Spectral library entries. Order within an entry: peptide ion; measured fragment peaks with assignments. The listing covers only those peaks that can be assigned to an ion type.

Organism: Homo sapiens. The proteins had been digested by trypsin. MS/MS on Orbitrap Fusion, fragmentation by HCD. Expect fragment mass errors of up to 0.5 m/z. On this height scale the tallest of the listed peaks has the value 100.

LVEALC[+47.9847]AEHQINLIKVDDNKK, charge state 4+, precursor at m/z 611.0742
<peaks>
129.13 31 y1-H2O
147.08 13 y1
185.18 100 a2
213.18 33 b2
342.29 8 b3
389.31 15 y3
423.68 13 y7++
480.49 14 y8++
522.45 17 y13+++
565.58 24 y14+++
589.28 95 y15+++
594.05 28 y10++
619.34 16 y5
639.55 76 y16+++
677.26 23 b6 or y17+++
714.66 21 y12++
718.44 32 y6
783.26 31 y13++
838.63 9 y14-H2O++
846.59 33 y7
847.59 41 y14++
883.22 13 y15++
958.69 23 y16++
959.57 21 y8
</peaks>
Estimated confidence: 85%